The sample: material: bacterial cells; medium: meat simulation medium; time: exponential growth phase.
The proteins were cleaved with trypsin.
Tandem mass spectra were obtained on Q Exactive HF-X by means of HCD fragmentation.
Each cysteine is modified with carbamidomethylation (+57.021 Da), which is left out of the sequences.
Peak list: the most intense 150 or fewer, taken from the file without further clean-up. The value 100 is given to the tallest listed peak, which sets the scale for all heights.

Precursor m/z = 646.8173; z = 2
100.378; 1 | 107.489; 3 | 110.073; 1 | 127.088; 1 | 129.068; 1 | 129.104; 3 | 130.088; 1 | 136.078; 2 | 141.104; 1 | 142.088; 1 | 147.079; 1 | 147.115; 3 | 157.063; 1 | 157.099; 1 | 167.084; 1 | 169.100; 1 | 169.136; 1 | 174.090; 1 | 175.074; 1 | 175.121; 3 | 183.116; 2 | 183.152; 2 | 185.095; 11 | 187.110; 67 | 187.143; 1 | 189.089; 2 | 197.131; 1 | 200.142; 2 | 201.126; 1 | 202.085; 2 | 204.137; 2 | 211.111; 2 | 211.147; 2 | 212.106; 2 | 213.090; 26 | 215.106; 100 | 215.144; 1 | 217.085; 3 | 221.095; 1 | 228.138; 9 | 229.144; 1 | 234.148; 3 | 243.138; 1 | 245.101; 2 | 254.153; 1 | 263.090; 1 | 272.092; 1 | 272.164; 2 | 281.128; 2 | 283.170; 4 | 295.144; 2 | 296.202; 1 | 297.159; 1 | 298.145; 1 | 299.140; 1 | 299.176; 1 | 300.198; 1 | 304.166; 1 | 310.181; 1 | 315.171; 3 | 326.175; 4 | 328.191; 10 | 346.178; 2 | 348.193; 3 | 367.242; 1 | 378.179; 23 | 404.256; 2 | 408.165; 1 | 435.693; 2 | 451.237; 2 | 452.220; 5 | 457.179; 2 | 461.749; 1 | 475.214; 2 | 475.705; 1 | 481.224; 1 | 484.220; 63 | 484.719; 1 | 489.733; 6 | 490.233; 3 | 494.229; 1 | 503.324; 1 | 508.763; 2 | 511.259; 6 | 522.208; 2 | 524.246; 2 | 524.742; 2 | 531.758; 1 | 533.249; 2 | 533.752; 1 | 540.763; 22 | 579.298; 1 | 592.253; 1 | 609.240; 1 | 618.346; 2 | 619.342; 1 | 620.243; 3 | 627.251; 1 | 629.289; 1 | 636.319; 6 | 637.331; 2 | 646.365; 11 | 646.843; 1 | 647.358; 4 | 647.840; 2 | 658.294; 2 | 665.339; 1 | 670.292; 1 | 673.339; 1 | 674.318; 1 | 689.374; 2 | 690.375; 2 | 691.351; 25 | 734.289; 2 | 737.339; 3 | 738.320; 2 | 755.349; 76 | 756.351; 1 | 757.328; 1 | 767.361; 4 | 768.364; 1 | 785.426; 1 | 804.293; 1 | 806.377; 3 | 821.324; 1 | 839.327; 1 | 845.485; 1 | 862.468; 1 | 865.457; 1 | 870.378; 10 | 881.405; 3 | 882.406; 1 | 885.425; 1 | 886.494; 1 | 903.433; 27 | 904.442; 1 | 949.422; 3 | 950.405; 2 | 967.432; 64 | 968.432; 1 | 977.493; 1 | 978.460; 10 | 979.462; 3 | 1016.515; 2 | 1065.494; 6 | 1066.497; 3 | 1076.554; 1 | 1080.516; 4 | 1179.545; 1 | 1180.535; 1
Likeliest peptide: INSPNMGQFER (prob. 90%)
Chemical formula: C54H85N17O18S; Monoisotopic mass: 1291.5979 Da; Error: +17.1 ppm; Share of listed intensity explained: 10%; Order not shown by the fragments: none
Fragment matches: 175.12 is y1, 304.17 is y2, 451.24 is y3, 579.30 is y4, 636.32 is y5, 767.36 is y6, 881.41 is y7, 978.46 is y8, 489.73 is y8²⁺, 1065.49 is y9, 533.25 is y9²⁺, 1179.55 is y10, 228.14 is b2, 315.17 is b3, 481.22 is y8-NH3²⁺, 524.25 is y9-H2O²⁺, 211.11 is b2-NH3, 297.16 is b3-H2O, 298.15 is b3-NH3, 200.14 is a2, 229.14 is b2 isotope, 490.23 is y8²⁺ isotope, 533.75 is y9²⁺ isotope, 768.36 is y6 isotope, 882.41 is y7 isotope, 979.46 is y8 isotope, 1066.50 is y9 isotope